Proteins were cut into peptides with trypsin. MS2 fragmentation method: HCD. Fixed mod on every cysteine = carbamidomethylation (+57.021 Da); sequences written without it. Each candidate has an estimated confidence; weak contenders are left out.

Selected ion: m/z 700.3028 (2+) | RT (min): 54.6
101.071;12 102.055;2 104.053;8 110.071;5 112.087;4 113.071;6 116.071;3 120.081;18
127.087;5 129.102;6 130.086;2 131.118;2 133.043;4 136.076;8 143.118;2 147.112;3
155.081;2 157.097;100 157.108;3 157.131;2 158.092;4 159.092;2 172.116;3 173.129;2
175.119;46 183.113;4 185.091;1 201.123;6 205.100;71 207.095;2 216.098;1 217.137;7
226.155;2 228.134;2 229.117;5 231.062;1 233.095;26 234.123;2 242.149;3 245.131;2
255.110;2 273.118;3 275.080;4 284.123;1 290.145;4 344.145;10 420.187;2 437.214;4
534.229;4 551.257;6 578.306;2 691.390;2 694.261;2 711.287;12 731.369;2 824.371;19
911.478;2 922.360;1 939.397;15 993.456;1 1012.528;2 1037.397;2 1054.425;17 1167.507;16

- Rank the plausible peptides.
  TMLDDLCNFDR [very high, 99%]

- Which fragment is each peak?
  imm(M) = 104.053, imm(R-NH3) = 112.087, imm(F) = 120.081, imm(C(cam)) = 133.043, y1-H2O = 157.108, y1-NH3 = 158.092, y1 = 175.119, internal-LD-CO = 201.123, a2 = 205.100, internal-ML-CO = 217.137, internal-LD = 229.117, internal-DD = 231.062, b2 = 233.095, internal-ML = 245.131, y2-NH3 = 273.118, internal-CN = 275.080, y2 = 290.145, internal-LDD = 344.145, y3-NH3 = 420.187, y3 = 437.214, y4-NH3 = 534.229, y4 = 551.257, y5-NH3 = 694.261, y5 = 711.287, y6 = 824.371, y7 = 939.397, y8-NH3 = 1037.397, y8 = 1054.425, y9 = 1167.507